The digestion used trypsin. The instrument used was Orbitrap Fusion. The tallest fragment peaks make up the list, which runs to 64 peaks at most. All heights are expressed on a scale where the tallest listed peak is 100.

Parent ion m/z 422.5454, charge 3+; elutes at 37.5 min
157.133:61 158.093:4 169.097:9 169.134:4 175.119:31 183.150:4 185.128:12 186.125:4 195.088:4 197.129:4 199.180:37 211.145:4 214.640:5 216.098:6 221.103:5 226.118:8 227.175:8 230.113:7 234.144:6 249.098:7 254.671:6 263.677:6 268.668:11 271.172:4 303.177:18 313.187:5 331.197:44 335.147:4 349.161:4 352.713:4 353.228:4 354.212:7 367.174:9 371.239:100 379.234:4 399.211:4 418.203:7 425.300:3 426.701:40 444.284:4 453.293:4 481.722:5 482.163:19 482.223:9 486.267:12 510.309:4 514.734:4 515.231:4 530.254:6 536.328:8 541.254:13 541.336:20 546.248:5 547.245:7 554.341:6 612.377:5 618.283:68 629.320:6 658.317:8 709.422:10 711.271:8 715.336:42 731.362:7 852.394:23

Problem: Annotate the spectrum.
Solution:
157.133	a(2)
158.093	y(1)-NH3
169.134	int PV-CO
175.119	y(1)
185.128	b(2)
186.125	y(3)++
195.088	int HG
197.129	int PV
230.113	int TQ
349.161	int TQH-H2O
353.228	y(3)-H2O
354.212	y(3)-NH3
367.174	int TQH
371.239	y(3)
426.701	y(8)++
481.722	y(9)-H2O++
486.267	y(4)
541.254	y(10)++
658.317	y(6)
715.336	y(7)
852.394	y(8)

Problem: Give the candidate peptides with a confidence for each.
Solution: {"ALTQHGGDDPVR": "99%"}
Likely interfering peptide: RKPATPAPLPSK, 3+, precursor 421.59. Ions: y(2) 234.144, y(3) 331.197, y(4) 444.284, b(4) 453.293, y(5) 541.336, b(5) 554.341, y(7) 709.422